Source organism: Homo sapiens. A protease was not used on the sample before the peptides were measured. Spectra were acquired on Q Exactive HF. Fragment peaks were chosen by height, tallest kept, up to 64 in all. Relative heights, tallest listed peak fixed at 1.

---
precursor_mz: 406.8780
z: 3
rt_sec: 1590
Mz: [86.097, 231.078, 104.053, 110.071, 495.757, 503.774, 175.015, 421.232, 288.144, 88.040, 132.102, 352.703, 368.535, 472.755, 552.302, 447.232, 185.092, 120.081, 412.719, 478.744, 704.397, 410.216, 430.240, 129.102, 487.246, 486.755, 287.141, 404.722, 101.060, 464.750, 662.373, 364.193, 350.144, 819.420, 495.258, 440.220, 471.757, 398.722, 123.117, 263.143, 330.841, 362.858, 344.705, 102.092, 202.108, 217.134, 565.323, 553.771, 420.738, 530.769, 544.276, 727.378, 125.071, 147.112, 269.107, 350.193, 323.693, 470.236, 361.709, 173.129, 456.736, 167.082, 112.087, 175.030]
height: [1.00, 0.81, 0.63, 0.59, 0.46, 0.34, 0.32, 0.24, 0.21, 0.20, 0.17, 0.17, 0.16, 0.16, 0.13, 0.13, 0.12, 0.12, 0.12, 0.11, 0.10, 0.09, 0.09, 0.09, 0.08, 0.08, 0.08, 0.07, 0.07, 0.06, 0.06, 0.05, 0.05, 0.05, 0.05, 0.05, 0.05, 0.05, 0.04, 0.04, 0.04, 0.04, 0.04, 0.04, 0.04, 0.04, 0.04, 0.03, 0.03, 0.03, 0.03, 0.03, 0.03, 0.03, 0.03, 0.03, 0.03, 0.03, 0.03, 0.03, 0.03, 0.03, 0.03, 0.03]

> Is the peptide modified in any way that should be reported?
Negative.

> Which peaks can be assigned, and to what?
132.102 = y1; 263.143 = y2; 430.240 = y6++; 503.774 = y7++; 552.302 = y8++; 368.535 = y8+++; 819.420 = b6; 410.216 = b6++; 478.744 = b7++; 495.258 = y7-NH3++; 470.236 = b7-NH3++; 88.040 = a1; 185.092 = a2; 269.107 = internal HM; 704.397 = internal PFRFR; 86.097 = immonium L/I; 104.053 = immonium M; 110.071 = immonium H; 112.087 = immonium R-NH3; 120.081 = immonium F

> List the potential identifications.
DPFRFRHMI
Confidence: secure